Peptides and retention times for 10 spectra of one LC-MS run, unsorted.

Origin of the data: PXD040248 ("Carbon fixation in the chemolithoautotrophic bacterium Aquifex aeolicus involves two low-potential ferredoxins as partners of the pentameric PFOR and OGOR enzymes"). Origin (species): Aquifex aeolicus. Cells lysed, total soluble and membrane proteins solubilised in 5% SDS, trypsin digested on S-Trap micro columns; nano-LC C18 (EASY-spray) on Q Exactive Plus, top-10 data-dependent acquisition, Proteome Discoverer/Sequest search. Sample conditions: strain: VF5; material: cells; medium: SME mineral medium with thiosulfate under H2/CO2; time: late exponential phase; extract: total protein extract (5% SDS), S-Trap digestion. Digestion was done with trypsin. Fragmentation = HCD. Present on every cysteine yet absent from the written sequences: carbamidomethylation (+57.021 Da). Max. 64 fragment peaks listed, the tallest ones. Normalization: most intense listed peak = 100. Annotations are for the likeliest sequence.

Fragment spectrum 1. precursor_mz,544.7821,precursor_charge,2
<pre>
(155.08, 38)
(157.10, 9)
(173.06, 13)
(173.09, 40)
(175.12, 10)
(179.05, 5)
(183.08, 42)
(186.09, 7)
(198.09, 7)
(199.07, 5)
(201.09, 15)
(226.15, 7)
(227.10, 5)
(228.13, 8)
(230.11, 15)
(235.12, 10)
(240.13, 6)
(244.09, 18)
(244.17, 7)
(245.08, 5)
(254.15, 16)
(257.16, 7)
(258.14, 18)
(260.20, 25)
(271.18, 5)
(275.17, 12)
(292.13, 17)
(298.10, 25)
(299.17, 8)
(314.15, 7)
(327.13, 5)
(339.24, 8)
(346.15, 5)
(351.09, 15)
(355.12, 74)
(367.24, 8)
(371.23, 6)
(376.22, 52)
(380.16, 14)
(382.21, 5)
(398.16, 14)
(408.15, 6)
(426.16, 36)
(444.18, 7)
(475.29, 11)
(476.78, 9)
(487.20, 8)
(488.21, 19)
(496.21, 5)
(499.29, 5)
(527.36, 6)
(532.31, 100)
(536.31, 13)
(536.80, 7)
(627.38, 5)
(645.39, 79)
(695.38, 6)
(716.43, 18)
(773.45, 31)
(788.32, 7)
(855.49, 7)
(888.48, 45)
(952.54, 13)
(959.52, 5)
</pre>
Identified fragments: y(2) +QK 275.17; y(3) +T 376.22; y(4) +V 475.29; y(5) +G 532.31; y(6) +L 645.39; y(7) +A 716.43; y(8) +G 773.45; y(9) +D 888.48; y(10) +A 959.52; b(2) +EA 201.09; y(2)-18 257.16; y(2)-17 258.14; y(6)-18 627.38; b(2)-18 183.08; b(3)-18 298.10; b(4)-18 355.12; b(5)-18 426.16; a(2) 173.09; internal GV 157.10; internal DG 173.06; internal TQ 230.11; internal ADG 244.09; internal GALG 299.17; internal LGVT 371.23
Proposed sequence: EADGALGVTQK [confident, 99%]
RT (min): 40.6

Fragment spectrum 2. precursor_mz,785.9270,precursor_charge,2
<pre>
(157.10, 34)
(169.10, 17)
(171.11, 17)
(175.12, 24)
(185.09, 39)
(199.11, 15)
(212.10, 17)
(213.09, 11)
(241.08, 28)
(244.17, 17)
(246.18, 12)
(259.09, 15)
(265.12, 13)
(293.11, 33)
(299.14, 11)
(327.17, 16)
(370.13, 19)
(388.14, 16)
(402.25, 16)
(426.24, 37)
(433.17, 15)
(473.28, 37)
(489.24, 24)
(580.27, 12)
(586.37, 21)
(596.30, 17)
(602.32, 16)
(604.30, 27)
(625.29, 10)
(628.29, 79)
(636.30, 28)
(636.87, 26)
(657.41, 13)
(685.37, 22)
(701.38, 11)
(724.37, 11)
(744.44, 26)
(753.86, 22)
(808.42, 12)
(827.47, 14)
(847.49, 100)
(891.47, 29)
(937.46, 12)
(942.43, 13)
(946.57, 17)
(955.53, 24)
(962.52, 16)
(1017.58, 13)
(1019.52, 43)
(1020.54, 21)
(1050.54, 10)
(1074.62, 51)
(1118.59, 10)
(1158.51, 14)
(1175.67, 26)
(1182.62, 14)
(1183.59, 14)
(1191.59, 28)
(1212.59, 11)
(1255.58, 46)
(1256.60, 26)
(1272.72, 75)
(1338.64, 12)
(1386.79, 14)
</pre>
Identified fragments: y(2) +VK 246.18; y(7) 847.49; y(8) +V 946.57; y(9) +A 1017.58; y(10) +G 1074.62; y(11) +T 1175.67; y(12) +P 1272.72; y(12)^2 636.87; b(2) +SP 185.09; b(3) +N 299.14; b(7) 625.29; b(8) +V 724.37; b(12) 1212.59; y(13)-17^2 685.37; a(2) 157.10; internal PTGA 327.17; internal PTGAV 426.24
Proposed sequence: SPNPTGAVPVYEIVK [confident, 99%]
RT (min): 109.7

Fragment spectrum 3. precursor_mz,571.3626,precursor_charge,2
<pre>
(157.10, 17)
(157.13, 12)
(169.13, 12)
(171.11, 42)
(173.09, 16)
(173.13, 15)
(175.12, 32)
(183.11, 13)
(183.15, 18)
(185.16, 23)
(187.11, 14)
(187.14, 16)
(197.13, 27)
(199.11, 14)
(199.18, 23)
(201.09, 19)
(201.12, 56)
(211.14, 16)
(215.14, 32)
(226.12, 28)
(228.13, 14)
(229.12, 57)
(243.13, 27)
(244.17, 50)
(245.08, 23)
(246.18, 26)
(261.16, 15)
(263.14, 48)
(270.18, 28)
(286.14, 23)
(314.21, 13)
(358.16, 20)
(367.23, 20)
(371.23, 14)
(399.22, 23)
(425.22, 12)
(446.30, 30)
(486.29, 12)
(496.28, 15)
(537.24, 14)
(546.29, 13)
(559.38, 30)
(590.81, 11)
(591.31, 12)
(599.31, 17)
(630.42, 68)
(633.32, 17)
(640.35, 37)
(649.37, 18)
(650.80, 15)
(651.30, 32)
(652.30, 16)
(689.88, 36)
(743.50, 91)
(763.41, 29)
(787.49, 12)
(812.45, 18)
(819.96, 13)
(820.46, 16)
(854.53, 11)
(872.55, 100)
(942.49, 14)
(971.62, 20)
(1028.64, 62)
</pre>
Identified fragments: y(2) +VK 246.18; y(4) +SI 446.30; y(5) +L 559.38; y(6) +A 630.42; y(7) +L 743.50; y(8) +E 872.55; y(9) +V 971.62; y(10) +G 1028.64; b(2) +LG 171.11; b(3) +V 270.18; b(4) +E 399.22; y(8)-18 854.53; a(4) 371.23; internal GVE 286.14; internal LSI 314.21
Proposed sequence: LGVELALSIVK [confident, 99%]
RT (min): 132.0

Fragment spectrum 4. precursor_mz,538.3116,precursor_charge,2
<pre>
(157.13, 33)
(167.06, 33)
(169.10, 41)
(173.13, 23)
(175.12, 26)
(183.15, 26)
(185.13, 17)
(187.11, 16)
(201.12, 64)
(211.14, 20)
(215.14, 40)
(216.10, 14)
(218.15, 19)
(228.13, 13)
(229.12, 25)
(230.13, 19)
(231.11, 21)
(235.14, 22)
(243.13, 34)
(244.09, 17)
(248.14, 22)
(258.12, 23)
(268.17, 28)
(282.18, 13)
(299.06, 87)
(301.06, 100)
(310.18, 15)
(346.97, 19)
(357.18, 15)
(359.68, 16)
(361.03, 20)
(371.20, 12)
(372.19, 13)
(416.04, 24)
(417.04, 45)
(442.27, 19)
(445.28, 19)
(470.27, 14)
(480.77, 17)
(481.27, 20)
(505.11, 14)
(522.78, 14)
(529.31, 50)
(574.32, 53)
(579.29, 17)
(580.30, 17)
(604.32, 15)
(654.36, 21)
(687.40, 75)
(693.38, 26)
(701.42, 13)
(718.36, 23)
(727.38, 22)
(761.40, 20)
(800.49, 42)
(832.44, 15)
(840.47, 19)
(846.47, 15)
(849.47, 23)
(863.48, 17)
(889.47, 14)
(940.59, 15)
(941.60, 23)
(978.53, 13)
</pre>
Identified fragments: y(2) +AK 218.15; y(4) +NL 445.28; y(5) +E 574.32; y(6) +I 687.40; y(7) +I 800.49; y(2)-17 201.12; b(2)-18 258.12; b(3)-18 371.20; b(3)-17 372.19; b(6)-18 727.38; b(7)-18 840.47; a(2) 248.14; precursor-18^2 529.31; internal IEN 357.18; internal IIEN 470.27
Proposed sequence: QFIIENLAK [confident, 99%]
RT (min): 104.8

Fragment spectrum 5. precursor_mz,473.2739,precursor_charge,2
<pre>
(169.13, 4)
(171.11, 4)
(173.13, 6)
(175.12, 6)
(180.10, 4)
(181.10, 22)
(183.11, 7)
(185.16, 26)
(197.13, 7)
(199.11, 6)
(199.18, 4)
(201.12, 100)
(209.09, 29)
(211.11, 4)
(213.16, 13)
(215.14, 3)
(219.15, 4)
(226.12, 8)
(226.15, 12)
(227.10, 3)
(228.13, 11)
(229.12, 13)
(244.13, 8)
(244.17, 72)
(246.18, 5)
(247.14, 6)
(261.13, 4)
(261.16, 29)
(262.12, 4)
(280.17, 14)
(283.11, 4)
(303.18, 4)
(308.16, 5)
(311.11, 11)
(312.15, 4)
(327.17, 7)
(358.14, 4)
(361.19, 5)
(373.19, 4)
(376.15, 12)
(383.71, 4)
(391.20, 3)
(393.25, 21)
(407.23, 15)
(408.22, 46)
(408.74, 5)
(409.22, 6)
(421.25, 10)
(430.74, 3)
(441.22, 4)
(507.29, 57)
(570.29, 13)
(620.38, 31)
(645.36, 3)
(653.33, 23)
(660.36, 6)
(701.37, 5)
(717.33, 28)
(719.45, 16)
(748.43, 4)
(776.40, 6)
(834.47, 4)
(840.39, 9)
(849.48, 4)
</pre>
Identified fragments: y(2) +NK 261.16; y(3) +F 408.22; y(4) +V 507.29; y(5) +I 620.38; y(6) +V 719.45; b(2) +EP 227.10; y(2)-17 244.13; y(3)-17 391.20; b(2)-18 209.09; b(3)-18 308.16; b(4)-18 421.25; a(2) 199.11; internal VFN 361.19
Proposed sequence: EPVIVFNK [confident, 99%]
RT (min): 76.5

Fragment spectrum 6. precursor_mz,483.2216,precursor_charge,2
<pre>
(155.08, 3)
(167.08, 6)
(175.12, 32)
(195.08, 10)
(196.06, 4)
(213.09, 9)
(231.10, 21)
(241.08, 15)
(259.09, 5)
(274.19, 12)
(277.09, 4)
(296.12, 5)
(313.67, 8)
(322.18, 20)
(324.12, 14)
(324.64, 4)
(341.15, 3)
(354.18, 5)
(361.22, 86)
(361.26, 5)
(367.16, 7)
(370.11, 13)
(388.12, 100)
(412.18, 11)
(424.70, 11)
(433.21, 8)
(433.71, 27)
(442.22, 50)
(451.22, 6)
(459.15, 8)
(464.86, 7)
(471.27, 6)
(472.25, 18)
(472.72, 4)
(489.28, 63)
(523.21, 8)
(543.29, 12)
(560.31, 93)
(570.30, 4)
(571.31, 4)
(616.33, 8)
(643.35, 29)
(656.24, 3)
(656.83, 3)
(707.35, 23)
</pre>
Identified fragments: y(1) +R 175.12; y(2) +V 274.19; y(3) +S 361.22; y(4) +Q 489.28; y(5) +A 560.31; y(6) +M(+15.99) 707.35; y(6)^2 354.18; b(2) +EE 259.09; y(4)-18 471.27; y(4)-17 472.25; y(5)-17 543.29; y(6)-64 643.35; y(6)-64^2 322.18; b(2)-18 241.08; b(3)-18 388.12; b(4)-18 459.15; a(2) 231.10; precursor-64^2 451.22; internal EM(+15.99) 277.09
Proposed sequence: EEM(+15.99)AQSVR [confident, 99%]
RT (min): 13.2

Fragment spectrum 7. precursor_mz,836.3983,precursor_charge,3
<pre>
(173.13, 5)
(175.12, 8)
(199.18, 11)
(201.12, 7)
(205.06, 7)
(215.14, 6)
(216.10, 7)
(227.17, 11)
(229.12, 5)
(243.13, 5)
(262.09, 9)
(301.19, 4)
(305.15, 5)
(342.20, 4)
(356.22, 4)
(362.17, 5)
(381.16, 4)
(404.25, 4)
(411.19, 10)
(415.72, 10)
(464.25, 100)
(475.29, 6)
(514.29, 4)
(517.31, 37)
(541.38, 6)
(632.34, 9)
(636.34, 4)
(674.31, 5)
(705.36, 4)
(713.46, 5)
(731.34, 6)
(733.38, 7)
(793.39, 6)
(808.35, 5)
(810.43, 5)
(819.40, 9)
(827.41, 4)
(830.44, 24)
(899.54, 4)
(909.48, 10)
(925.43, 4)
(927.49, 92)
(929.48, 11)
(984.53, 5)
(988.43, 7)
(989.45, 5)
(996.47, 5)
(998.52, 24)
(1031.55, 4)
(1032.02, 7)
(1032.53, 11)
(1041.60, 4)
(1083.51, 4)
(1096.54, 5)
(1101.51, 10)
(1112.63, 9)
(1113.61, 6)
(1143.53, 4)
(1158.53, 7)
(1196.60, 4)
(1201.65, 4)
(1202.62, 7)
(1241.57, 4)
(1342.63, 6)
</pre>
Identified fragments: y(1) +R 175.12; y(5) 517.31; y(6) +N(+0.98) 632.34; y(7) +T 733.38; y(8) +P 830.44; y(8)^2 415.72; y(9) +P 927.49; y(9)^2 464.25; y(10) +A 998.52; y(12) +GF 1202.62; b(2) +IL 227.17; b(3) +E 356.22; b(5) +SA 514.29; b(6) +C 674.31; b(7) +G 731.34; b(9) +PC 988.43; b(10) +I 1101.51; b(11) +G 1158.53; y(9)-18 909.48; b(10)-18 1083.51; b(12)-64 1241.57; a(2) 199.18; internal GM(+15.99) 205.06; internal LE-28 215.14; internal LE 243.13; internal GM(+15.99)G 262.09; internal PPTN(+0.98) 411.19
Proposed sequence: ILESACGPCIGM(+15.99)GFAPPTN(+0.98)GVSVR [confident, 99%]
RT (min): 127.6

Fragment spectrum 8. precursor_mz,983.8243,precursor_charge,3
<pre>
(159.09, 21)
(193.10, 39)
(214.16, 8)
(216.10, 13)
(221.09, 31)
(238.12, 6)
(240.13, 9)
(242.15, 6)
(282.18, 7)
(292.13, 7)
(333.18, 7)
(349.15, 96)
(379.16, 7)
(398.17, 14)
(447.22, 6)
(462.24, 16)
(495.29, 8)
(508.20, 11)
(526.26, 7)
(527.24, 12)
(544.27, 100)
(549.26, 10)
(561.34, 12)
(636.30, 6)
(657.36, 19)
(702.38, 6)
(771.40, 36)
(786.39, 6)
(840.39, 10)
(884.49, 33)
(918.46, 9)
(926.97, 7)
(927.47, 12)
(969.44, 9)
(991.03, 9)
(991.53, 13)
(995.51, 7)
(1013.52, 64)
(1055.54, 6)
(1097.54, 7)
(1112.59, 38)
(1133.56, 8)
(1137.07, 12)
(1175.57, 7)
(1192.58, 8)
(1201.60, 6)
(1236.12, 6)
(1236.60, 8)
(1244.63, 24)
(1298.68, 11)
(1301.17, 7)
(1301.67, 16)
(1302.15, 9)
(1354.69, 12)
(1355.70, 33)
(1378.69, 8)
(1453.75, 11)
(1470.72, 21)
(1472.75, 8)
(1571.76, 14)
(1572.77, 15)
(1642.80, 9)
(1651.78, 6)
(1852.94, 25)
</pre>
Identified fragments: y(3) +GEK 333.18; y(4) +N 447.22; y(5) +P 544.27; y(6) +L 657.36; y(7) +N 771.40; y(8) +L 884.49; y(9) +E 1013.52; y(10) +V 1112.59; y(11) +W 1298.68; y(12) +G 1355.70; y(13) +N(+0.98) 1470.72; y(14) +T 1571.76; y(14)^2 786.39; y(15) +A 1642.80; y(17) +PL 1852.94; y(17)^2 926.97; y(18)^2 +K 991.03; y(19)^2 +E 1055.54; y(20)^2 +Y 1137.07; y(22)^2 +SQ 1244.63; y(23)^2 +I 1301.17; b(2) +GY 221.09; b(3) +Q 349.15; b(4) +I 462.24; b(5) +S 549.26; b(7) +QY 840.39; b(8) +E 969.44; b(9) +K 1097.54; b(12) +PLA 1378.69; b(15) +TN(+0.98)G 1651.78; y(5)-18 526.26; y(5)-17 527.24; y(9)-18 995.51; y(17)-17^2 918.46; y(21)-17^2 1192.58; y(22)-17^2 1236.12; a(2) 193.10; internal QI-28 214.16; internal SQ 216.10; internal QI 242.15; internal PLA 282.18; internal YQ 292.13; internal SQY 379.16; internal PNGE 398.17; internal SQYE 508.20; Imm-W 159.09; y(17)^2 M+1 927.47; y(18)^2 M+1 991.53; y(23)^2 M+1 1301.67; y(14) M+1 1572.77
Proposed sequence: GYQISQYEKPLATN(+0.98)GWVELNLPNGEK [confident, 99%]
RT (min): 132.0

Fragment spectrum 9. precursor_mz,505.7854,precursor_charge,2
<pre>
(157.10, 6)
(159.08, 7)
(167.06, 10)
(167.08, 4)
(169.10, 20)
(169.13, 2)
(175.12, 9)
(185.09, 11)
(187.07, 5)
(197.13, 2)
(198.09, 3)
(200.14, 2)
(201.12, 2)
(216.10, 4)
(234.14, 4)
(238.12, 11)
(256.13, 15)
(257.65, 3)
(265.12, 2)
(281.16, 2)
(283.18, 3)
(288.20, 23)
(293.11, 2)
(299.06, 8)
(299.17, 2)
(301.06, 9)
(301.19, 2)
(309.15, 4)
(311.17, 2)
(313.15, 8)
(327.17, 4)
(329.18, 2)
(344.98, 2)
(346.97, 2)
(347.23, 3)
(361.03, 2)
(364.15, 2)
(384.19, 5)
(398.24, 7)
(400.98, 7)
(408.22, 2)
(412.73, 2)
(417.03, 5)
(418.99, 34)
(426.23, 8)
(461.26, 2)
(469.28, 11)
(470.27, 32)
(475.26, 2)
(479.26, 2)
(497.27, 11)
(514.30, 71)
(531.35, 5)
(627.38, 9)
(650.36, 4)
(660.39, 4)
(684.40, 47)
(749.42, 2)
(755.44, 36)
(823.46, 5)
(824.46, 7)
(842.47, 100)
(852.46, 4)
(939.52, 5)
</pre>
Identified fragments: y(1) +R 175.12; y(2) +L 288.20; y(4) +PE 514.30; y(5) +I 627.38; y(6) +G 684.40; y(7) +A 755.44; y(8) +S 842.47; y(9) +P 939.52; y(9)^2 470.27; b(2) +AP 169.10; b(3) +S 256.13; b(4) +A 327.17; b(5) +G 384.19; b(6) +I 497.27; y(8)-18 824.46; y(8)-18^2 412.73; y(9)-18^2 461.26; b(3)-18 238.12; b(4)-18 309.15; b(6)-18 479.26; a(4) 299.17; a(6) 469.28; internal PS-28 157.10; internal SA 159.08; internal PS-18 167.08; internal PS 185.09; internal SAG-18 198.09; internal SAG 216.10; internal PSAG 313.15; internal SAGI 329.18; internal PSAGI 426.23
Proposed sequence: APSAGIPELR [confident, 99%]
RT (min): 75.4

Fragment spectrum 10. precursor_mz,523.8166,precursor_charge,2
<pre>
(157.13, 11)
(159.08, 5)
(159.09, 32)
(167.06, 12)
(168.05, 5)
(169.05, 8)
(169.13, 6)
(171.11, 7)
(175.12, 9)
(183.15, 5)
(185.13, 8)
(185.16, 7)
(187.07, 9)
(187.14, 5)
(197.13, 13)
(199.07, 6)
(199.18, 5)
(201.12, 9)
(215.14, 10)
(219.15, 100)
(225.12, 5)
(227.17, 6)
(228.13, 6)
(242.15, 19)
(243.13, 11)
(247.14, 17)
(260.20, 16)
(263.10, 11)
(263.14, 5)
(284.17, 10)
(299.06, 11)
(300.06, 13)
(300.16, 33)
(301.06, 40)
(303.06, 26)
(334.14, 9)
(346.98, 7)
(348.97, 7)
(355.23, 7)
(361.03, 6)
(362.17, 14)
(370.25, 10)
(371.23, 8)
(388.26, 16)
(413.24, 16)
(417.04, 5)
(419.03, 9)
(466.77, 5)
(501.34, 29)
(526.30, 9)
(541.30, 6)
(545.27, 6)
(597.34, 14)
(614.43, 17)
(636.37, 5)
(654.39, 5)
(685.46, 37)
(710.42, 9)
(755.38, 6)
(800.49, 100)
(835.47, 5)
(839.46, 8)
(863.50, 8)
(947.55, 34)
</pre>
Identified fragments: y(2) +LK 260.20; y(3) +Q 388.26; y(4) +L 501.34; y(5) +L 614.43; y(6) +A 685.46; y(7) +D 800.49; y(8) +F 947.55; b(2) +VF 247.14; b(3) +D 362.17; y(3)-18 370.25; y(3)-17 371.23; a(2) 219.15; internal AL-28 157.13; internal DA-28 159.08; internal AL 185.13; internal DA 187.07; internal LL-28 199.18; internal LL 227.17; internal LQ 242.15; internal FD 263.10; internal DAL 300.16; internal FDA 334.14; internal LLQ 355.23; internal DALL 413.24
Proposed sequence: VFDALLQLK [confident, 99%]
RT (min): 127.3